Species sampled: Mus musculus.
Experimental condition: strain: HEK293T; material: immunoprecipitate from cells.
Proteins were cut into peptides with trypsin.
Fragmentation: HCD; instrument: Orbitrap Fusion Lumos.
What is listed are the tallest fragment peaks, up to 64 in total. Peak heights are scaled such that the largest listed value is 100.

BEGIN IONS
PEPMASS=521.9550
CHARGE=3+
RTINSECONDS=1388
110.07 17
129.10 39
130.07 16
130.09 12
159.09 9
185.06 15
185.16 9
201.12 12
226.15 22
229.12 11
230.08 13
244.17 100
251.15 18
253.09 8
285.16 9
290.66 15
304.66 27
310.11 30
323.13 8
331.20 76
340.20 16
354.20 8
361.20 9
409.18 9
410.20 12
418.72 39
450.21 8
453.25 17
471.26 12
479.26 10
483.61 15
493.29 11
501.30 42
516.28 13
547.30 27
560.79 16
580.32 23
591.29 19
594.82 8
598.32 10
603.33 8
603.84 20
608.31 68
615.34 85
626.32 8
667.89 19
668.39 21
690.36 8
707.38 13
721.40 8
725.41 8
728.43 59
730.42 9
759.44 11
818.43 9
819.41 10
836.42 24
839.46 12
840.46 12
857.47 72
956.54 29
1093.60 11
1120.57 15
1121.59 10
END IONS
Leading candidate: DNKLHVEINGISPK 0.98
Formula: C68H114N20O22
Precursor mass error: +1.0 ppm
Matched intensity: 81%
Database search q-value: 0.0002
From protein: Transforming growth factor beta-1 proprotein (Tgfb1, P04202)
Observed mass: 1562.843 Da
Residues the ladder does not order: P13-K14
Fragment ions: immonium H = 110.07 | y1-H2O = 129.10 | y1-NH3 = 130.09 | int. IS = 201.12 | y2-H2O = 226.15 | int. VE = 229.12 | b2 = 230.08 | y2 = 244.17 | int. LH = 251.15 | int. ING = 285.16 | b5^2+ = 304.66 | y3 = 331.20 | b6^2+ = 354.20 | b7-NH3^2+ = 410.20 | b7^2+ = 418.72 | b4-H2O = 453.25 | b4 = 471.26 | int. LHVE = 479.26 | y13^3+ = 483.61 | int. NKLH = 493.29 | y5 = 501.30 | precursor-NH3^3+ = 516.28 | y10^2+ = 547.30 | b10^2+ = 560.79 | a5 = 580.32 | b5-NH3 = 591.29 | y6-NH3 = 598.32 | y11^2+ = 603.84 | b5 = 608.31 | y6 = 615.34 | y12^2+ = 667.89 | y12^2+ M+1 = 668.39 | b6-NH3 = 690.36 | b6 = 707.38 | y7 = 728.43 | b7 = 836.42 | y8-H2O = 839.46 | y8 = 857.47 | y9 = 956.54 | y10 = 1093.60 | b10 = 1120.57